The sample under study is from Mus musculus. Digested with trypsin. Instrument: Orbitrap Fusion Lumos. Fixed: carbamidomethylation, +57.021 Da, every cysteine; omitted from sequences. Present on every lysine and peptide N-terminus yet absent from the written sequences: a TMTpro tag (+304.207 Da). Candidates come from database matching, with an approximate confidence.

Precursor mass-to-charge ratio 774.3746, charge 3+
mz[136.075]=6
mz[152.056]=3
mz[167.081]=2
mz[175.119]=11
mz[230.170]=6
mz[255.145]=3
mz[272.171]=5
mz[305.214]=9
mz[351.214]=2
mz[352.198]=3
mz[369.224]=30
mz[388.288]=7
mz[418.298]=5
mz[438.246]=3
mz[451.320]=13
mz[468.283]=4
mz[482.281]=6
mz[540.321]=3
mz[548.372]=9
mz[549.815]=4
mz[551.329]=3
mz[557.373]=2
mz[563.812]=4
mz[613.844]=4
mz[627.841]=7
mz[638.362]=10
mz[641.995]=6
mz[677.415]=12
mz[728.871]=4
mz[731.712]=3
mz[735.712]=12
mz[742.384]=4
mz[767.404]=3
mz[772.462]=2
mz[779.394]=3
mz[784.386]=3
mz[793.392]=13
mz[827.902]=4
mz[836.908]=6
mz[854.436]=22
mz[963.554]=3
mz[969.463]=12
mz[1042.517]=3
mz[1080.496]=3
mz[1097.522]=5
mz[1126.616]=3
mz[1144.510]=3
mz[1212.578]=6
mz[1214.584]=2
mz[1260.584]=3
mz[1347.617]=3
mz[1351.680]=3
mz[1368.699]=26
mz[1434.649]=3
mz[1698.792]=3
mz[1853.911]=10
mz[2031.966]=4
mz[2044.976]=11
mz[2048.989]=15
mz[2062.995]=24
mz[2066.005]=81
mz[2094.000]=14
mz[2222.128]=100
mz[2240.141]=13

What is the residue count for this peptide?
A total of 17 residues.

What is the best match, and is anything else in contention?
1. RLSQSSYQDSESLS[Phospho]PPR	highly likely, 95%

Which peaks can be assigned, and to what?
175.12,y(1) +R
272.17,y(2) +P
369.22,y(3) +P
963.55,b(6)
482.28,b(6)^2
1126.62,b(7) +Y
563.81,b(7)^2
627.84,b(8)^2 +Q
728.87,b(10)^2 +DS
793.39,b(11)^2 +E
836.91,b(12)^2 +S
255.15,y(2)-NH3
351.21,y(3)-H2O
352.20,y(3)-NH3
438.25,y(4)-H3PO4
551.33,y(5)-H3PO4
638.36,y(6)-H3PO4
767.40,y(7)-H3PO4
854.44,y(8)-H3PO4
969.46,y(9)-H3PO4
1097.52,y(10)-H3PO4
1260.58,y(11)-H3PO4
1347.62,y(12)-H3PO4
1434.65,y(13)-H3PO4
557.37,b(2)-NH3
772.46,b(4)-NH3
1351.68,b(9)-H2O
784.39,b(11)-H2O^2
827.90,b(12)-H2O^2
136.08,imm Y
305.21,cleaved tag

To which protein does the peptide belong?
Lamina-associated polypeptide 2, isoforms alpha/zeta (Tmpo, Q61033), residues 409 to 425.

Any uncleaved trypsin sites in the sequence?
1, namely after R1.

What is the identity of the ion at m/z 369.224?
Assignment for m/z 369.224: y(3), i.e. the last 3 residues (PPR), charge 1+.

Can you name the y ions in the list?
y1, y2 and y3.